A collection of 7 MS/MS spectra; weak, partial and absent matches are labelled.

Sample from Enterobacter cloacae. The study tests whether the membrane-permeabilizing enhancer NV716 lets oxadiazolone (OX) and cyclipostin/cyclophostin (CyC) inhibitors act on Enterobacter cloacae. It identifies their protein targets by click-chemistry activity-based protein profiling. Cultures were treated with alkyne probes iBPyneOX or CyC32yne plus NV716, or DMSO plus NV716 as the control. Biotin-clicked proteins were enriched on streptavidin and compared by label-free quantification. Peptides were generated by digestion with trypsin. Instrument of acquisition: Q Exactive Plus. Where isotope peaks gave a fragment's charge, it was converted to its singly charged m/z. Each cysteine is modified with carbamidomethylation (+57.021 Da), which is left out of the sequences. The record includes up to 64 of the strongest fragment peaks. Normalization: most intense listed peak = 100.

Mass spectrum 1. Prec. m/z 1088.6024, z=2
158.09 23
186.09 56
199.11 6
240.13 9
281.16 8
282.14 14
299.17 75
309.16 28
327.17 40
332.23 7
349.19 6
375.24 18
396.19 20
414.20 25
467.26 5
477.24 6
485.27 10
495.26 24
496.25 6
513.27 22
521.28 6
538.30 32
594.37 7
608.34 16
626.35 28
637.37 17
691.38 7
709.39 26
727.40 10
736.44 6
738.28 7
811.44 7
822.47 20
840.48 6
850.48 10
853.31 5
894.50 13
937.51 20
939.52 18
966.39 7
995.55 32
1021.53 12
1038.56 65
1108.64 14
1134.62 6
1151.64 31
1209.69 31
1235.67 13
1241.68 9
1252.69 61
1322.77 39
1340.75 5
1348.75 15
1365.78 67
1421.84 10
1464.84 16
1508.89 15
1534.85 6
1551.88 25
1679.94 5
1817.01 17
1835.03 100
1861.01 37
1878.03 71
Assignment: NAIPTQSVLTITSNVVYGK[+43.0058]K - leaning, 80% / something else - doubtful, 20%
Ions assigned:
158.09 23 a_2
186.09 56 b_2
199.11 6 internal PT
240.13 9 ?
281.16 8 b_3-H2O
282.14 14 b_3-NH3
299.17 75 b_3
309.16 28 internal PTQ-H2O
327.17 40 internal PTQ
332.23 7 ?
349.19 6 ?
375.24 18 y_3
396.19 20 ?
414.20 25 internal PTQS
467.26 5 ?
477.24 6 ?
485.27 10 ?
495.26 24 ?
496.25 6 ?
513.27 22 internal PTQSV
521.28 6 ?
538.30 32 y_4
594.37 7 ?
608.34 16 ?
626.35 28 internal PTQSVL
637.37 17 y_5
691.38 7 ?
709.39 26 ?
727.40 10 ?
736.44 6 y_6
738.28 7 ?
811.44 7 b_8
822.47 20 ?
840.48 6 ?
850.48 10 y_7
853.31 5 ?
894.50 13 ?
937.51 20 y_8
939.52 18 y_17²⁺
966.39 7 ?
995.55 32 ?
1021.53 12 y_9-NH3
1038.56 65 y_9
1108.64 14 ?
1134.62 6 y_10-NH3
1151.64 31 y_10
1209.69 31 ?
1235.67 13 y_11-NH3
1241.68 9 ?
1252.69 61 y_11
1322.77 39 ?
1340.75 5 ?
1348.75 15 y_12-NH3
1365.78 67 y_12
1421.84 10 ?
1464.84 16 y_13
1508.89 15 ?
1534.85 6 y_14-NH3
1551.88 25 y_14
1679.94 5 y_15
1817.01 17 ?
1835.03 100 ?
1861.01 37 y_17-NH3
1878.03 71 y_17

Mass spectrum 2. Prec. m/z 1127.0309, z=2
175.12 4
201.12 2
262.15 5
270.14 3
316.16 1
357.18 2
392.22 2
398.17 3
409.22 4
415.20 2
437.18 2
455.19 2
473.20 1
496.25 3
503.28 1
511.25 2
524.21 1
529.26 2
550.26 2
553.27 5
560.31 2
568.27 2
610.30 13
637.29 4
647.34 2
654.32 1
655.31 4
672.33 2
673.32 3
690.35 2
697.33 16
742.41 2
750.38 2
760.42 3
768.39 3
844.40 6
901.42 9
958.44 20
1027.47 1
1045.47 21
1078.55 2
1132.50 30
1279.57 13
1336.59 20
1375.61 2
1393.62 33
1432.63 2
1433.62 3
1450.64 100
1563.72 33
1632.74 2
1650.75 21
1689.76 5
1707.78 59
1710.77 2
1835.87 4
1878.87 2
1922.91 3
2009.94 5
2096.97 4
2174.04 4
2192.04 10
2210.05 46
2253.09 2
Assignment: ISSSK[+43.0058]GSLGGGFSSGGFSGGSFSR - fairly confident, 90%
Ions assigned:
175.12 4 y_1
201.12 2 b_2
262.15 5 y_2
270.14 3 b_3-H2O
316.16 1 internal SK[+43.0058]G
357.18 2 b_4-H2O
392.22 2 ?
398.17 3 ?
409.22 4 y_3
415.20 2 ?
437.18 2 ?
455.19 2 ?
473.20 1 ?
496.25 3 y_4
503.28 1 ?
511.25 2 ?
524.21 1 ?
529.26 2 b_5-NH3
550.26 2 ?
553.27 5 y_5
560.31 2 ?
568.27 2 ?
610.30 13 y_6
637.29 4 ?
647.34 2 ?
654.32 1 ?
655.31 4 ?
672.33 2 b_7-H2O
673.32 3 b_7-NH3
690.35 2 b_7
697.33 16 y_7
742.41 2 ?
750.38 2 ?
760.42 3 ?
768.39 3 ?
844.40 6 y_8
901.42 9 y_9
958.44 20 y_10
1027.47 1 y_11-H2O
1045.47 21 y_11
1078.55 2 ?
1132.50 30 y_12
1279.57 13 y_13
1336.59 20 y_14
1375.61 2 y_15-H2O
1393.62 33 y_15
1432.63 2 y_16-H2O
1433.62 3 y_16-H2O M+1
1450.64 100 y_16
1563.72 33 y_17
1632.74 2 y_18-H2O
1650.75 21 y_18
1689.76 5 y_19-H2O
1707.78 59 y_19
1710.77 2 ?
1835.87 4 ?
1878.87 2 y_20
1922.91 3 ?
2009.94 5 ?
2096.97 4 ?
2174.04 4 ?
2192.04 10 ?
2210.05 46 ?
2253.09 2 ?

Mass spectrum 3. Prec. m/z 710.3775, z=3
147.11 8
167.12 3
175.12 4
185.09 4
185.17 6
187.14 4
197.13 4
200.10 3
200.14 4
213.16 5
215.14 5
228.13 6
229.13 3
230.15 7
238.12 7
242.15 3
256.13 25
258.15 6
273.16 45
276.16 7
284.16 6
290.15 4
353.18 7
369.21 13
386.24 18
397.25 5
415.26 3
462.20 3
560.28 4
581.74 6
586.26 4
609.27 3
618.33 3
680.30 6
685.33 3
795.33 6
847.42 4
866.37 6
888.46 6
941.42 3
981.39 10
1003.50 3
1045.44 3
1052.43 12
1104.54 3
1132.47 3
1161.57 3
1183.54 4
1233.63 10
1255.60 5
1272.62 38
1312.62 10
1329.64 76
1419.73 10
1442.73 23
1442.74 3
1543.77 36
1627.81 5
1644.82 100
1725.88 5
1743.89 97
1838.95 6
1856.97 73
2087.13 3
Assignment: TK[+43.0058]IVTTLGPATDRDNNLEK - fairly confident, 90%
Ions assigned:
147.11 8 y_1
167.12 3 ?
175.12 4 ?
185.09 4 ?
185.17 6 internal IV-CO
187.14 4 internal TL-CO
197.13 4 internal TL-H2O
200.10 3 ?
200.14 4 internal NL-CO
213.16 5 internal IV
215.14 5 internal TL
228.13 6 internal NL
229.13 3 ?
230.15 7 ?
238.12 7 ?
242.15 3 ?
256.13 25 b_2-NH3
258.15 6 y_2-H2O
273.16 45 b_2
276.16 7 y_2
284.16 6 ?
290.15 4 ?
353.18 7 ?
369.21 13 b_3-NH3
386.24 18 b_3
397.25 5 ?
415.26 3 internal IVTT
462.20 3 ?
560.28 4 ?
581.74 6 ?
586.26 4 ?
609.27 3 ?
618.33 3 ?
680.30 6 ?
685.33 3 ?
795.33 6 ?
847.42 4 ?
866.37 6 ?
888.46 6 y_7
941.42 3 ?
981.39 10 ?
1003.50 3 ?
1045.44 3 ?
1052.43 12 ?
1104.54 3 y_9
1132.47 3 ?
1161.57 3 ?
1183.54 4 ?
1233.63 10 ?
1255.60 5 y_11-NH3
1272.62 38 y_11
1312.62 10 y_12-NH3
1329.64 76 y_12
1419.73 10 ?
1442.73 23 y_13
1442.74 3 ?
1543.77 36 y_14
1627.81 5 y_15-NH3
1644.82 100 y_15
1725.88 5 y_16-H2O
1743.89 97 y_16
1838.95 6 y_17-H2O
1856.97 73 y_17
2087.13 3 ?

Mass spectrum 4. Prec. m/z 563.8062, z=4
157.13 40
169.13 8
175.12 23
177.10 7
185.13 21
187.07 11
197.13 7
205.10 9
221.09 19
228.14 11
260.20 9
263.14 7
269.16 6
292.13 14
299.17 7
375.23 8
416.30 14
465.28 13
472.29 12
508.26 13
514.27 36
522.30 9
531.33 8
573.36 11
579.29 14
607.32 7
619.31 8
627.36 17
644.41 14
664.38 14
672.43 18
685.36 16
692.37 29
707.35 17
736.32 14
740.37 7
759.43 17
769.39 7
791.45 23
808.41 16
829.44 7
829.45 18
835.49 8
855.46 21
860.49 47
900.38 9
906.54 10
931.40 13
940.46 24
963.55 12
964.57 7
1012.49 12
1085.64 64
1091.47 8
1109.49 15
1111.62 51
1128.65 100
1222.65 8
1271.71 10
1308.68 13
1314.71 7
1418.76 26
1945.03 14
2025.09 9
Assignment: ALAEHGIVFGEPK[+43.0058]TDIDKIR - fairly confident, 90%
Ions assigned:
157.13 40 a_2
169.13 8 ?
175.12 23 y_1
177.10 7 ?
185.13 21 b_2
187.07 11 ?
197.13 7 ?
205.10 9 ?
221.09 19 ?
228.14 11 ?
260.20 9 ?
263.14 7 ?
269.16 6 ?
292.13 14 ?
299.17 7 ?
375.23 8 ?
416.30 14 y_3
465.28 13 ?
472.29 12 ?
508.26 13 ?
514.27 36 ?
522.30 9 ?
531.33 8 y_4
573.36 11 ?
579.29 14 b_6
607.32 7 ?
619.31 8 ?
627.36 17 ?
644.41 14 y_5
664.38 14 a_7
672.43 18 ?
685.36 16 ?
692.37 29 b_7
707.35 17 ?
736.32 14 ?
740.37 7 ?
759.43 17 y_6
769.39 7 ?
791.45 23 b_8
808.41 16 ?
829.44 7 ?
829.45 18 ?
835.49 8 ?
855.46 21 ?
860.49 47 y_7
900.38 9 ?
906.54 10 ?
931.40 13 ?
940.46 24 ?
963.55 12 ?
964.57 7 ?
1012.49 12 ?
1085.64 64 ?
1091.47 8 ?
1109.49 15 ?
1111.62 51 y_9-NH3
1128.65 100 y_9
1222.65 8 ?
1271.71 10 ?
1308.68 13 ?
1314.71 7 y_11
1418.76 26 ?
1945.03 14 ?
2025.09 9 ?

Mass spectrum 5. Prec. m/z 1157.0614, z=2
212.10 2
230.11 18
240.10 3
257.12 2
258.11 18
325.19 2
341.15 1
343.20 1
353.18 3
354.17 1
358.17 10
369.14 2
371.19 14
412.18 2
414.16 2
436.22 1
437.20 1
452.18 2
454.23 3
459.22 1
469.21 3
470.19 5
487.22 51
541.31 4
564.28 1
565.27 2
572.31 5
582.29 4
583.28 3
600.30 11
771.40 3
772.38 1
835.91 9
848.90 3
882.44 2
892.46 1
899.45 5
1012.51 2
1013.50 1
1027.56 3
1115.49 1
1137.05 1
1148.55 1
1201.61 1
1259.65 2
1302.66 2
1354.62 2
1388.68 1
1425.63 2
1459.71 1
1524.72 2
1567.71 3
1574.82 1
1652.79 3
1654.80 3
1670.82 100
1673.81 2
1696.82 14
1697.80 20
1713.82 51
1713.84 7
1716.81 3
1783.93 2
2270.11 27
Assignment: no confident match

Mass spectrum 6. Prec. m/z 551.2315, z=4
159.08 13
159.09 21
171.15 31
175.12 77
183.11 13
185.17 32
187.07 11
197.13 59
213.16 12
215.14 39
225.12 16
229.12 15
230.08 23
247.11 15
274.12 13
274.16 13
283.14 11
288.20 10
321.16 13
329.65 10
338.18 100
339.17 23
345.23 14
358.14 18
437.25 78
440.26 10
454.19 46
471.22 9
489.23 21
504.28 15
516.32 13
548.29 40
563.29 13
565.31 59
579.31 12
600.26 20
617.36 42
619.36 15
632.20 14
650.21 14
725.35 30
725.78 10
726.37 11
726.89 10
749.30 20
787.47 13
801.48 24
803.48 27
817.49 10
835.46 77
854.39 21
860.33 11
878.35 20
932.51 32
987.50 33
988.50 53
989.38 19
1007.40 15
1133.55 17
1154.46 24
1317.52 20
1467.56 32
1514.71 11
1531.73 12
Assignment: EINDQVGEYFEECQVYR, carrying an aluminium ion in place of three protons (+23.958 Da) at an undetermined site - fairly confident, 90%
Ions assigned:
159.08 13 internal GE-CO
159.09 21 ?
171.15 31 ?
175.12 77 y_1
183.11 13 ?
185.17 32 ?
187.07 11 internal GE
197.13 59 ?
213.16 12 ?
215.14 39 a_2
225.12 16 b_2-H2O
229.12 15 ?
230.08 23 internal ND
247.11 15 ?
274.12 13 ?
274.16 13 ?
283.14 11 ?
288.20 10 ?
321.16 13 y_2-NH3
329.65 10 ?
338.18 100 y_2
339.17 23 b_3-H2O
345.23 14 ?
358.14 18 internal NDQ
437.25 78 y_3
440.26 10 ?
454.19 46 b_4-H2O
471.22 9 internal INDQ
489.23 21 ?
504.28 15 ?
516.32 13 ?
548.29 40 y_4-NH3
563.29 13 ?
565.31 59 y_4
579.31 12 ?
600.26 20 b_5
617.36 42 ?
619.36 15 ?
632.20 14 ?
650.21 14 ?
725.35 30 y_5
725.78 10 ?
726.37 11 ?
726.89 10 ?
749.30 20 ?
787.47 13 ?
801.48 24 ?
803.48 27 ?
817.49 10 ?
835.46 77 ?
854.39 21 y_6
860.33 11 ?
878.35 20 ?
932.51 32 ?
987.50 33 ?
988.50 53 ?
989.38 19 y_7-H2O
1007.40 15 y_7
1133.55 17 ?
1154.46 24 y_8
1317.52 20 y_9
1467.56 32 ?
1514.71 11 ?
1531.73 12 ?

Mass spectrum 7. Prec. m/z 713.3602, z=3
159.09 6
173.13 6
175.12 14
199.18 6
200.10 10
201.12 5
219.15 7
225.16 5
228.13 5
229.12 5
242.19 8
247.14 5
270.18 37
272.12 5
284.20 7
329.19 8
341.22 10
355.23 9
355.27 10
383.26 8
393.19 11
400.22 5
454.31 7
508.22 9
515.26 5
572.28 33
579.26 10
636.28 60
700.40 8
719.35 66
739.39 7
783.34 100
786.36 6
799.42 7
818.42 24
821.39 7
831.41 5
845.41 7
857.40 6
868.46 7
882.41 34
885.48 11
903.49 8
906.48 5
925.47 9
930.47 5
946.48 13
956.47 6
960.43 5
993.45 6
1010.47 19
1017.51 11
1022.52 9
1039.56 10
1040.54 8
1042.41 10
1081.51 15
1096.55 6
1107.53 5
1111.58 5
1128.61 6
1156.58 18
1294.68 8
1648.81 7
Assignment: VGLIAGSGGSSK[+43.0058]AQVFGADAM[+15.9949]R - fairly confident, 90%
Ions assigned:
159.09 6 ?
173.13 6 ?
175.12 14 y_1
199.18 6 ?
200.10 10 internal AQ
201.12 5 ?
219.15 7 internal VF-CO
225.16 5 ?
228.13 5 internal QV
229.12 5 ?
242.19 8 a_3
247.14 5 internal VF
270.18 37 b_3
272.12 5 ?
284.20 7 internal GLI
329.19 8 y_3-CH4SO
341.22 10 ?
355.23 9 internal GLIA
355.27 10 a_4
383.26 8 b_4
393.19 11 y_3
400.22 5 ?
454.31 7 b_5
508.22 9 y_4
515.26 5 y_5-CH4SO
572.28 33 y_6-CH4SO
579.26 10 y_5
636.28 60 y_6
700.40 8 ?
719.35 66 y_7-CH4SO
739.39 7 ?
783.34 100 y_7
786.36 6 ?
799.42 7 ?
818.42 24 y_8-CH4SO
821.39 7 ?
831.41 5 ?
845.41 7 ?
857.40 6 ?
868.46 7 b_11-H2O
882.41 34 y_8
885.48 11 ?
903.49 8 ?
906.48 5 ?
925.47 9 ?
930.47 5 ?
946.48 13 y_9-CH4SO
956.47 6 ?
960.43 5 ?
993.45 6 y_9-NH3
1010.47 19 y_9
1017.51 11 y_10-CH4SO
1022.52 9 ?
1039.56 10 b_12-H2O
1040.54 8 b_12-NH3
1042.41 10 ?
1081.51 15 y_10
1096.55 6 ?
1107.53 5 ?
1111.58 5 b_13-NH3
1128.61 6 b_13
1156.58 18 ?
1294.68 8 ?
1648.81 7 ?